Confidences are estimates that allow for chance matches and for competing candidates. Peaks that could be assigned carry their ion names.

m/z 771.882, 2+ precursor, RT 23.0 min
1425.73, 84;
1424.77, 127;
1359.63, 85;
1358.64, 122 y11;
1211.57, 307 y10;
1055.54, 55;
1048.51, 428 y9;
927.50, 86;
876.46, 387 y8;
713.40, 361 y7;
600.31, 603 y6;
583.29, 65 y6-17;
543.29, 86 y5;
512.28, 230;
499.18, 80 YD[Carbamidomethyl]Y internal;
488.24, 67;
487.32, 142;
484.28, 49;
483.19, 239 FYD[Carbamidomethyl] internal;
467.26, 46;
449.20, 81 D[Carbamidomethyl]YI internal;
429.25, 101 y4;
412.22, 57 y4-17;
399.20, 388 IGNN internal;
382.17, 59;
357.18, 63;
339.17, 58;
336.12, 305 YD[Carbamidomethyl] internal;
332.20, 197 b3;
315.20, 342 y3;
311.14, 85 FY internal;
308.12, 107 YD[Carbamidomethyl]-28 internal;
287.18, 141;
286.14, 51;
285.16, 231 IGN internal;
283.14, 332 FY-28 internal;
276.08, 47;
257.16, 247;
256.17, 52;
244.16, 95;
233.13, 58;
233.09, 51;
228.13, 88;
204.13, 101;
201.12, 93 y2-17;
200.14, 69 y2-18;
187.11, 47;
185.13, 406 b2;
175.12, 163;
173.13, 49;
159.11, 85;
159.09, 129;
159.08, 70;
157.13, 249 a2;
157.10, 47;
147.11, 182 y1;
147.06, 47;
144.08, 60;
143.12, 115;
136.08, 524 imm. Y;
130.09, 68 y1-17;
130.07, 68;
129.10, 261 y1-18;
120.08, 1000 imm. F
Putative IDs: {"LAFYD[Carbamidomethyl]YIGNNPAK": "high, 90%"}
Molecular formula: C72H103N17O21
Theoretical neutral mass: 1541.7514 Da
Matched intensity: 72%
Residues whose order the peaks leave open: L1-A2, P11-A12

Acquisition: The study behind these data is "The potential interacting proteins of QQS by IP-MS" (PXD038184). The biological source of the sample is Arabidopsis thaliana. The study looks for proteins that interact with QQS during Arabidopsis pollen development. Anther proteins from wild type and from plants overexpressing tagged QQS (35S:QQS-Flag or 35S:QQS-GFP) at flower stages 12-15 were immunoprecipitated with anti-Flag or GFP-Trap beads and analysed by mass spectrometry. Recorded for this sample: material: anthers; time: flower stage 12-15; extract: immunoprecipitate. The sample was digested using trypsin. MS/MS on LTQ, fragmentation by HCD.